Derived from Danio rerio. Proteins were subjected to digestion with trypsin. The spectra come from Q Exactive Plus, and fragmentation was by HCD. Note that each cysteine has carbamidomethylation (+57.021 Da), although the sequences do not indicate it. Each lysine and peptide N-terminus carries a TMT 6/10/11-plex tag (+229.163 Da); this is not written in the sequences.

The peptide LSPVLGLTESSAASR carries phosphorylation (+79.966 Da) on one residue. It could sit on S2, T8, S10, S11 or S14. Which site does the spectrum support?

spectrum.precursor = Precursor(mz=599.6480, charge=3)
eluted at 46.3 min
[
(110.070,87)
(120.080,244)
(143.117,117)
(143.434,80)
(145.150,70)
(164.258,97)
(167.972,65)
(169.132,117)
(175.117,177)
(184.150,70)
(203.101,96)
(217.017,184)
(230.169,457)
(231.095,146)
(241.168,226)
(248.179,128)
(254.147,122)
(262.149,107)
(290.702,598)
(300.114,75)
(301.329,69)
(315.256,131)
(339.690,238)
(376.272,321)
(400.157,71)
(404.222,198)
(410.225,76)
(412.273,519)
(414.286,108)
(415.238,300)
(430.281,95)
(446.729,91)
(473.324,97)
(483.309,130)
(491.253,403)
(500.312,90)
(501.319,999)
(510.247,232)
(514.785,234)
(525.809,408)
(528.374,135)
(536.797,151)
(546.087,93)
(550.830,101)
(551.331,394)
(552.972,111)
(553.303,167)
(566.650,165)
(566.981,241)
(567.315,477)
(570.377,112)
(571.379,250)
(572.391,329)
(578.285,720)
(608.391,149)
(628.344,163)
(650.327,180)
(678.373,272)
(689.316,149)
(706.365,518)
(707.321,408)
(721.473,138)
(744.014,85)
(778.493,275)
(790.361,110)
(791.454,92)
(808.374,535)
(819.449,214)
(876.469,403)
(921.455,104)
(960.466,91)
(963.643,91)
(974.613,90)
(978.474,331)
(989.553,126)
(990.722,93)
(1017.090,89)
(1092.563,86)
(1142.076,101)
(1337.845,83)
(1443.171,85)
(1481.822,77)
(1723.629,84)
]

site: S2 | peptide: LS(ph)PVLGLTESSAASR. The ion evidence from b4+ at 706.365, y8+ at 808.374 and b6+ at 876.469 matches a modified S2 and not a modification on T8. S2, not S10, is consistent with y6+ at 578.285, b4+ at 706.365 and y8+ at 808.374. With the modification on S2 there is a fit to y6+ at 578.285, b4+ at 706.365 and y8+ at 808.374; with it on S11 there is not.

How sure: 0.99
Labelled peaks:
- y1+, 175.117
- y2+, 262.149
- y4+, 404.222
- y5+, 491.253
- y6+, 578.285
- y7+, 707.321
- y8+, 808.374
- y9+, 921.455
- y10+, 978.474
- b2+, 510.247
- b4+, 706.365
- b5+, 819.449
- b6+, 876.469
- b7+, 989.553
- y7-H2O+, 689.316
- y8-H2O+, 790.361
- y10-H2O+, 960.466
- b2-H3PO4+, 412.273
- b4-H3PO4+, 608.391
- b5-H3PO4+, 721.473
- b6-H3PO4+, 778.493
- a1+, 315.256
- a4+, 678.373
- a5+, 791.454
- precursor-H3PO4+++, 566.981
- cleaved tag, 230.169
- precursor-H3PO4+++ isotope, 567.315